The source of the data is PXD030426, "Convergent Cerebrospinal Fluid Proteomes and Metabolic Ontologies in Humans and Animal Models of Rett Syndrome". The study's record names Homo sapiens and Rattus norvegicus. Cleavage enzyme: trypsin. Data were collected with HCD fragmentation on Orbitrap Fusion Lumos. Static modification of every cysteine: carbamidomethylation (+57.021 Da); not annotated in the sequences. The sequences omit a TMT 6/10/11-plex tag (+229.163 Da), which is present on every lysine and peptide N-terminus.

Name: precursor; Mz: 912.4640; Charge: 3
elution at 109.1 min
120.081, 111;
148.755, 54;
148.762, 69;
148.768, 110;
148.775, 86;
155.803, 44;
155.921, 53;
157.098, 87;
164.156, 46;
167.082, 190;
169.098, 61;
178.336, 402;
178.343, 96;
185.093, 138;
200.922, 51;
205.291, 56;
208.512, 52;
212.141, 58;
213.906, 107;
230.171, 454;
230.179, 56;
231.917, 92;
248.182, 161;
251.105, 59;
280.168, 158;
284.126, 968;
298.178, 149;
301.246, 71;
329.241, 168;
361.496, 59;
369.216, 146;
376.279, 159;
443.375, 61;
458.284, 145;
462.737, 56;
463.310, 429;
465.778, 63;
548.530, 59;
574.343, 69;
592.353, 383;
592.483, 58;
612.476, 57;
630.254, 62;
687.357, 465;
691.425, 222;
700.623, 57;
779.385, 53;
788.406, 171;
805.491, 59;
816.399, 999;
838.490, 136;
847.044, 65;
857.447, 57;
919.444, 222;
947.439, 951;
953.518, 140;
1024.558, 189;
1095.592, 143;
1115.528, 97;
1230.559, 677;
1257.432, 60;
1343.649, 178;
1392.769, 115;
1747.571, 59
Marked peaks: y1 at 376.279 | y2 at 463.310 | y3 at 592.353 | y4 at 691.425 | y5 at 838.490 | y6 at 953.518 | y7 at 1024.558 | y8 at 1095.592 | y11 at 1392.769 | b1 at 329.241 | b2 at 458.284 | b4 at 687.357 | b5 at 816.399 | b6 at 947.439 | b8 at 1115.528 | b9 at 1230.559 | b10 at 1343.649 | y3-H2O at 574.343 | a1 at 301.246 | a5 at 788.406 | a6 at 919.444 | internal PS-CO at 157.098 | internal PS-H2O at 167.082 | internal PA at 169.098 | internal PS at 185.093 | internal LPS-H2O at 280.168 | internal PAD at 284.126 | internal LPS at 298.178 | internal PSLA at 369.216 | immonium F at 120.081 | intact tag at 230.171
First choice: VENDEMPADLPSLAADFVESK [99%]
Modifications: only the fixed ones; Precursor mass error: -2.8 ppm; Cleavages seen: 16 of 20; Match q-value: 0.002; Protein match: Albumin (ALB, P02768); Cleavage: one end was not made by the enzyme